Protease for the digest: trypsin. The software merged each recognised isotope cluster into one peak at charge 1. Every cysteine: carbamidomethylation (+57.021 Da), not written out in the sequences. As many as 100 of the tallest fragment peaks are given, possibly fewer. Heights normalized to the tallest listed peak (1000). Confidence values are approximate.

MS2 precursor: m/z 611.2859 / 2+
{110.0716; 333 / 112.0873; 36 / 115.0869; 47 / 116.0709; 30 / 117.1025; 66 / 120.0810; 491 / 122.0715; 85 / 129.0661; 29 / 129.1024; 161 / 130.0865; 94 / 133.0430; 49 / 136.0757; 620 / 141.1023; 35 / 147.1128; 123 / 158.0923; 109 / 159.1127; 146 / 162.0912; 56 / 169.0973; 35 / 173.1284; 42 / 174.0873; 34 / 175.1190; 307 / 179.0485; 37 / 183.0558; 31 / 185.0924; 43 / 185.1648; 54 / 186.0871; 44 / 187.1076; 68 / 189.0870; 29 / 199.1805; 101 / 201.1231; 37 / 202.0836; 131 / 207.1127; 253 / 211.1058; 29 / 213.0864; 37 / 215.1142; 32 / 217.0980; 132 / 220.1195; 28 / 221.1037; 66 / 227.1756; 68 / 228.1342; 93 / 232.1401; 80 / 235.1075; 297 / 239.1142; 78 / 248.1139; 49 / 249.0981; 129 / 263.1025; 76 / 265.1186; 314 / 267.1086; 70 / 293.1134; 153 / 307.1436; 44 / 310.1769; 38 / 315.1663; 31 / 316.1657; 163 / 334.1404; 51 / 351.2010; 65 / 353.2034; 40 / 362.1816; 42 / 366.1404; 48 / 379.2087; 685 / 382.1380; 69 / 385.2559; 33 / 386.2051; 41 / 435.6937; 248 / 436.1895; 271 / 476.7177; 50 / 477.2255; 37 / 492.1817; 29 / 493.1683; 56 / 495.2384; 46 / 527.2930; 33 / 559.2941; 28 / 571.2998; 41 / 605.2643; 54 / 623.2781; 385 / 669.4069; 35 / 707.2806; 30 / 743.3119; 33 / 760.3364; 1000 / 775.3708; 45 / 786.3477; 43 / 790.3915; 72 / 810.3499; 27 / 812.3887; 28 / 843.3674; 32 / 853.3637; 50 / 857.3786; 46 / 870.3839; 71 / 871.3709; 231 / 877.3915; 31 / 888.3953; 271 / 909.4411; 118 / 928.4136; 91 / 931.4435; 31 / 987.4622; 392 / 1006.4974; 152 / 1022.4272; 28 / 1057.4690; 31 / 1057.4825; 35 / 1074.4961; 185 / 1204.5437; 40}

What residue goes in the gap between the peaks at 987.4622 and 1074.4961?
Observed difference: 87.0339. Matching residue: serine (S). Residue mass: 87.0320.

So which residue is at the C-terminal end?
Arginine (R)

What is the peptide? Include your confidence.
FSVQHEDFGR
Reliability: 0.99
Close rivals: none close

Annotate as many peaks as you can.
110.0716 (immonium H), 112.0873 (immonium R-NH3), 120.0810 (immonium F), 158.0923 (y(1)-NH3), 159.1127 (int. SV-CO), 169.0973 (int. SV-H2O), 175.1190 (y(1)), 187.1076 (int. SV), 207.1127 (a(2)), 215.1142 (y(2)-NH3), 217.0980 (b(2)-H2O), 228.1342 (int. VQ), 232.1401 (y(2)), 235.1075 (b(2)), 239.1142 (int. HE-CO), 249.0981 (int. HE-H2O), 263.1025 (int. DF), 267.1086 (int. HE), 315.1663 (int. SVQ), 316.1657 (b(3)-H2O), 362.1816 (y(3)-NH3), 379.2087 (y(3)), 382.1380 (int. HED), 435.6937 (y(7)-H2O++), 436.1895 (y(7)-NH3++), 605.2643 (y(5)-H2O), 623.2781 (y(5)), 743.3119 (y(6)-NH3), 760.3364 (y(6)), 843.3674 (b(7)), 870.3839 (y(7)-H2O), 871.3709 (y(7)-NH3), 888.3953 (y(7)), 987.4622 (y(8)), 1057.4690 (y(9)-NH3), 1074.4961 (y(9))